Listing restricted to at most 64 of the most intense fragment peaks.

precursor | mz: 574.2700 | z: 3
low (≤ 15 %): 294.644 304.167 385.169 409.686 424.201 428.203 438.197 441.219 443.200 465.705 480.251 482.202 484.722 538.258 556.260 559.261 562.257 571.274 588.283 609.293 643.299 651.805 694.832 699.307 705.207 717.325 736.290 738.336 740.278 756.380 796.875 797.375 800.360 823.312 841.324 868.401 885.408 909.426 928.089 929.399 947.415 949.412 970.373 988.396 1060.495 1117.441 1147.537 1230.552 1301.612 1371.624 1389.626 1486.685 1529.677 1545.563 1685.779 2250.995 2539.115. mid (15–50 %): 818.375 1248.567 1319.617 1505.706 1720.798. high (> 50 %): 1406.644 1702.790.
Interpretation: QSVSATSLETEFHER, probability 99%
Elemental formula: C72H113N21O28
Mass error: -10.6 ppm
Cleavages seen: 13 of 14
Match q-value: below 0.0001
Taxon: Periconia digitata
Neutral mass: 1719.788 Da
Peak annotations: [(1406.644, "y12"), (1248.567, "y10"), (1720.798, "parent"), (1319.617, "y11"), (818.375, "y6"), (1505.706, "y13"), (947.415, "y7"), (588.283, "y4"), (643.299, "b7-H2O"), (717.325, "y5"), (1060.495, "y8"), (1389.626, "y12-NH3"), (756.380, "b8-H2O"), (885.408, "b9-H2O"), (385.169, "b4-NH3"), (929.399, "y7-H2O"), (1147.537, "y9"), (441.219, "y3"), (1230.552, "y10-H2O"), (1301.612, "y11-H2O"), (409.686, "y6(2+)"), (796.875, "y14(2+)"), (800.360, "y6-H2O"), (699.307, "y5-H2O"), (294.644, "y4(2+)"), (1529.677, "b14-NH3"), (465.705, "y7-NH3(2+)"), (651.805, "y11-NH3(2+)"), (694.832, "y12-H2O(2+)"), (556.260, "b6-H2O"), (304.167, "y2")]

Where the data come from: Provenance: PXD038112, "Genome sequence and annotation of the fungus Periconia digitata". Sample origin: Periconia digitata. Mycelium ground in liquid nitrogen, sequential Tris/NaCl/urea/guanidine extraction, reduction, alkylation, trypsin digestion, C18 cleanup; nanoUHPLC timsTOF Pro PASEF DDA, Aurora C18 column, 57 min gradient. Conditions of this sample: strain: Y3 (CNCM I-4278); material: mycelium. Enzyme: trypsin. The instrument in this experiment was timsTOF Pro.